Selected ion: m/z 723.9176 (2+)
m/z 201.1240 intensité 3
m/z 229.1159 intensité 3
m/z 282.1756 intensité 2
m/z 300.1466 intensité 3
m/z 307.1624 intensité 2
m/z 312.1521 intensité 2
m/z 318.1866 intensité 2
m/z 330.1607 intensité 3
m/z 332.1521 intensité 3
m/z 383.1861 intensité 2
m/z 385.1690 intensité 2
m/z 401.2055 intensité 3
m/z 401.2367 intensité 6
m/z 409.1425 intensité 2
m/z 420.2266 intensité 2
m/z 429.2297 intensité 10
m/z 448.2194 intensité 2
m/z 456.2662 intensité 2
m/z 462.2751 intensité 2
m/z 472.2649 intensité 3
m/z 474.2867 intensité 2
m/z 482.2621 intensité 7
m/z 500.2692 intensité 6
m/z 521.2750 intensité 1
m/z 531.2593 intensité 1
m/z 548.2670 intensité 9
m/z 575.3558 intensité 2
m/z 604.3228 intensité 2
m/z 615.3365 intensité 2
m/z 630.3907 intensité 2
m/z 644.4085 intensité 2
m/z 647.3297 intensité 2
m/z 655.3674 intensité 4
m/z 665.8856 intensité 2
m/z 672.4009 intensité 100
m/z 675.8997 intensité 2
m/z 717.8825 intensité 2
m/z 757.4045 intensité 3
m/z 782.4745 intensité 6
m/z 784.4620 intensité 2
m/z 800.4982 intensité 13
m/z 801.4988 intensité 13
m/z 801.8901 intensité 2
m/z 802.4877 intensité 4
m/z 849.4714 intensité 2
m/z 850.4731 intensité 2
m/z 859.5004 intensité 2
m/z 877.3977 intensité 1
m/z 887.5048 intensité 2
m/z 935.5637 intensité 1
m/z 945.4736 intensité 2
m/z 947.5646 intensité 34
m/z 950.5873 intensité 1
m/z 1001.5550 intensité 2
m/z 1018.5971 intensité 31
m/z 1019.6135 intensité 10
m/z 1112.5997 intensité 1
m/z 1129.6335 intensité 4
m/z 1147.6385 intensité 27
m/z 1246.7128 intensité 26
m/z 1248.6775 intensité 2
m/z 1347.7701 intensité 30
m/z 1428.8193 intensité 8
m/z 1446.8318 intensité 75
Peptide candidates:
* VTVEAFKPLLSSR (99%)
Elemental formula: C66H111N17O19
Calculated mass: 1445.8242 Da
Precursor error: -2.5 ppm
Bonds covered: 9 of 12
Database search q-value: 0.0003
Protein: Proteasome assembly chaperone 1 (Psmg1, Q9JK23)
Protein's organism: Mus musculus
Observed mass: 1445.821 Da
Matched peaks: 201.12 [b2], 229.12 [VE internal], 332.15 [y3-NH3], 401.24 [a4], 429.23 [b4], 462.28 [y4], 474.29 [y8(2+)], 482.26 [b5-H2O], 500.27 [b5], 575.36 [y5], 615.34 [y11-NH3(2+)], 647.33 [b6], 655.37 [y6-NH3], 672.40 [y6], 782.47 [y7-H2O], 800.50 [y7], 801.50 [y7 iso1], 947.56 [y8], 1018.60 [y9], 1129.63 [y10-H2O], 1147.64 [y10], 1246.71 [y11], 1347.77 [y12], 1446.83 [p]

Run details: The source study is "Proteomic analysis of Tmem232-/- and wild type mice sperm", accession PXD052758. Derived from Mus musculus. Proteolysis: trypsin. Acquisition instrument: timsTOF Pro. Fragments with a clear isotope pattern were recalculated as singly charged ions.